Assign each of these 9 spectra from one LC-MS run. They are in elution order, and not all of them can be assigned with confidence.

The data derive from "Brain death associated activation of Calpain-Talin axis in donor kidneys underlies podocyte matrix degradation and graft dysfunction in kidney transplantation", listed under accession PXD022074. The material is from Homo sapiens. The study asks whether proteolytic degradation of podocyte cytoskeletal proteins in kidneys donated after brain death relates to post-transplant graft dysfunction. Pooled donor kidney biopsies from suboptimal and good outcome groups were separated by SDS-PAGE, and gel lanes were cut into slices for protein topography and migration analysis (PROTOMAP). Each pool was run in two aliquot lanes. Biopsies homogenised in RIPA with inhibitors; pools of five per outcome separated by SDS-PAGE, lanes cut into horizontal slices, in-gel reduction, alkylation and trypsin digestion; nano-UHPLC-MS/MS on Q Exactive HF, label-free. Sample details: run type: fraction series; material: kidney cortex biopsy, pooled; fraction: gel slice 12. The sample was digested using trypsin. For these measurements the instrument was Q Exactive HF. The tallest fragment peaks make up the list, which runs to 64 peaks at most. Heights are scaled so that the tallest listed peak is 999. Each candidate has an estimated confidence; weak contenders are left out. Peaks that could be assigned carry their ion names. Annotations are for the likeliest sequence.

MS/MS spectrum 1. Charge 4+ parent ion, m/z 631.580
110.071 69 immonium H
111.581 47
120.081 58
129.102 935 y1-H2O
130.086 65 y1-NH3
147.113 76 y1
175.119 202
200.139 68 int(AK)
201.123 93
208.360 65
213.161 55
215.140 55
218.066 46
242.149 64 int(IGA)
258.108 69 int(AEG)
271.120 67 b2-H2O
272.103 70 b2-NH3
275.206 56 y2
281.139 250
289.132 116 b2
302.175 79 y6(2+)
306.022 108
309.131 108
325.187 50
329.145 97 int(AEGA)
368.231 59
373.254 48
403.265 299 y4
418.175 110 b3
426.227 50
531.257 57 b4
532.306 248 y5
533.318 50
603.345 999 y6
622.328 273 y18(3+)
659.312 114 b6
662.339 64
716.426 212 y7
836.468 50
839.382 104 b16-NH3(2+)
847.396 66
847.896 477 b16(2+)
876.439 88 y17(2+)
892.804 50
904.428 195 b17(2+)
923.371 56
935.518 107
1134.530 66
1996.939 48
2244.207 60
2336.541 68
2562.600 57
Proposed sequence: C[+57.0215]KEIGAIAQVHAEN[+0.9840]GDLIAEGAKK, probability 90%; C[+57.0215]KEIGAIAQ[+0.9840]VHAENGDLIAEGAKK, probability 5%
Elemental formula: C107H179N31O37S
Calculated monoisotopic mass: 2522.2799 Da
Protein: Dihydropyrimidinase (DPYS, Q14117)
Residues: 182-205
Organism: Homo sapiens
Measured neutral mass: 2522.291 Da

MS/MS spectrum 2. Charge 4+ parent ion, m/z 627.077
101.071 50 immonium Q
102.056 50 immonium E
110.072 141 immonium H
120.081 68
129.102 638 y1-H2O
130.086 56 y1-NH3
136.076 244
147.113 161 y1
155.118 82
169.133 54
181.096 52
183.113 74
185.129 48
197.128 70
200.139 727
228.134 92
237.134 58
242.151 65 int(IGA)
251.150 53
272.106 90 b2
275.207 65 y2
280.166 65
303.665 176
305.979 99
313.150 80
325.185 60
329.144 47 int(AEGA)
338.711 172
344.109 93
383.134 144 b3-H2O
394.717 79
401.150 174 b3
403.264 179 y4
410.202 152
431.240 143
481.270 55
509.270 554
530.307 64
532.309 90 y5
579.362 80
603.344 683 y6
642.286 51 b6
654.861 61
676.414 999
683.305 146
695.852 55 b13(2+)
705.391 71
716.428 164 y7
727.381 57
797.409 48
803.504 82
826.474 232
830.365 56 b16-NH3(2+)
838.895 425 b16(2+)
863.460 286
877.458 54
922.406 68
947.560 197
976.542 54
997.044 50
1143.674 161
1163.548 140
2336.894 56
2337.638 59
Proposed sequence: C[+39.9949]KEIGAIAQVHAENGDLIAEGAKK, probability 40%; other, probability 60%
Measured neutral mass: 2504.279 Da

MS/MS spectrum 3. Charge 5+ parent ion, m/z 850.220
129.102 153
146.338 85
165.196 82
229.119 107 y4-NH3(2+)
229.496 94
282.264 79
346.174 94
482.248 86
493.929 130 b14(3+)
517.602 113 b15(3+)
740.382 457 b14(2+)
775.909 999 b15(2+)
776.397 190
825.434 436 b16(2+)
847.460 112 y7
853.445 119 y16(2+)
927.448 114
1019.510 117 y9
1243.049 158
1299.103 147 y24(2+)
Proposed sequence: KPRPTRAEGSDVANAVLDGADC[+57.0215]IM[+15.9949]LSGETAKGDYPLEAVR selected as M+1, probability 30%; KPRPTRAEGSDVAN[+0.9840]AVLDGADC[+57.0215]IM[+15.9949]LSGETAKGDYPLEAVR, probability 5%; other, probability 65%
Measured neutral mass: 4246.064 Da (M+1 peak)

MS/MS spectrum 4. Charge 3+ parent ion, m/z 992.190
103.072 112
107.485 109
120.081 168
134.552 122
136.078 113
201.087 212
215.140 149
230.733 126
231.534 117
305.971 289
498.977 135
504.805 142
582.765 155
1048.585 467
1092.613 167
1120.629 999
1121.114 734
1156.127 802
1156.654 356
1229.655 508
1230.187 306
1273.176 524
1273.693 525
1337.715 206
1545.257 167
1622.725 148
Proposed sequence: unassigned
Measured neutral mass: 2973.548 Da

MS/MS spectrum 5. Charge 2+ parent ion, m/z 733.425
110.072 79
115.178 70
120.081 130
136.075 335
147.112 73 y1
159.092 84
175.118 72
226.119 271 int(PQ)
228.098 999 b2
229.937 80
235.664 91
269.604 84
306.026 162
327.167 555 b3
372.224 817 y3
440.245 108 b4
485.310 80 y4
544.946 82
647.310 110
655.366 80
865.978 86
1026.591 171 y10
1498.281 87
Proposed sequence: [+42.0106]-ANVIASALAQIPQK, probability 40%; other, probability 60%
Measured neutral mass: 1464.835 Da

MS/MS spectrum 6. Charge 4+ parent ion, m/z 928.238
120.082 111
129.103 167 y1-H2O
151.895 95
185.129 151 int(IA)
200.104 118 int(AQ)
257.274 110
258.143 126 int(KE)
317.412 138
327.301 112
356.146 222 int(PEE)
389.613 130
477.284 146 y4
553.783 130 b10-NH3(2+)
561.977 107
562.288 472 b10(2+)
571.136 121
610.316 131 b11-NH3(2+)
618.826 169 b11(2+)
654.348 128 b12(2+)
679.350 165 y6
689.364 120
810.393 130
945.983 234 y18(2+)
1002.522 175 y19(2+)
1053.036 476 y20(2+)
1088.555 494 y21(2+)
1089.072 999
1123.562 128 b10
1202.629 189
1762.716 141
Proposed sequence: [+26.0157]-QSKPVTTPEEIAQVATISANGDKEIGNIISDAMKK, probability 35%; other, probability 65%
Measured neutral mass: 3708.923 Da

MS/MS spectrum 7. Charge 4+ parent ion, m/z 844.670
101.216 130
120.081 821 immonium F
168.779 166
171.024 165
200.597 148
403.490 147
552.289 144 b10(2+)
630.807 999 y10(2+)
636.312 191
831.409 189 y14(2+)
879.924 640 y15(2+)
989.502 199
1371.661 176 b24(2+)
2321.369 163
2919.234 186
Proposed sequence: EEAAEHIPLLFFAFPSAKDPTWEDRFPGR selected as M+2, probability 60%; other, probability 40%
Measured neutral mass: 3374.651 Da (M+2 peak)

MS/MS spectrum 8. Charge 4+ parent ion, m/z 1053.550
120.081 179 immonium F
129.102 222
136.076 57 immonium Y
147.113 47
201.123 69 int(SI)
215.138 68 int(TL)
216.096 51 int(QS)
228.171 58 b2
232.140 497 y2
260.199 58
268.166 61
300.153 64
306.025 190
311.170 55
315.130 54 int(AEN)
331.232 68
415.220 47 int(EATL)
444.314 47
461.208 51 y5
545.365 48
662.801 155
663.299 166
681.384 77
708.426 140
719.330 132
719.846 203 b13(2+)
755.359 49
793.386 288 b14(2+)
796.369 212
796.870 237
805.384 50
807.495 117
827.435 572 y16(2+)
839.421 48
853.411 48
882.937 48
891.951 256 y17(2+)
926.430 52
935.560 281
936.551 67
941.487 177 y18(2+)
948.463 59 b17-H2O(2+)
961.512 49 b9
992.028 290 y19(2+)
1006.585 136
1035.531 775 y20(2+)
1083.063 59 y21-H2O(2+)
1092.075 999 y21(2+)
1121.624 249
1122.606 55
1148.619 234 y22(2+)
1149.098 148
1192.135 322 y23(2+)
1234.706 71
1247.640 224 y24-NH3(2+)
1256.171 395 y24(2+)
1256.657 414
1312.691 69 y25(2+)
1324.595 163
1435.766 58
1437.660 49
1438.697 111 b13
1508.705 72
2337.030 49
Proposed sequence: VKVFQSSANYAENFIQSIISTVEPAQRQEATLVVGGDGR selected as M+2, probability 85%; other, probability 15%
Elemental formula: C184H294N52O61
Calculated monoisotopic mass: 4208.1502 Da
Protein: Phosphoglucomutase-1 (PGM1, P36871)
Residues: 26-64
Organism: Homo sapiens
Measured neutral mass: 4210.171 Da (M+2 peak)

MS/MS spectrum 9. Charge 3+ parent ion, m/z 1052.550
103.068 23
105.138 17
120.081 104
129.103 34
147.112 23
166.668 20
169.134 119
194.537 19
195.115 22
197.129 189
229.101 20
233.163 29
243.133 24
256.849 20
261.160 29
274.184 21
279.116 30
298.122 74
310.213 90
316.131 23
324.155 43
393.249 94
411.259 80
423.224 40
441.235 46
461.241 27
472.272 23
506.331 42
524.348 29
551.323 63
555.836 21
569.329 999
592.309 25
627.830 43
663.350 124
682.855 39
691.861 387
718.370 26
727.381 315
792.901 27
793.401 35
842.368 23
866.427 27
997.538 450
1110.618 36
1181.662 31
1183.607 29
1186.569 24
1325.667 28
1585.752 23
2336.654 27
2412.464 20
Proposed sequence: unassigned
Measured neutral mass: 3154.628 Da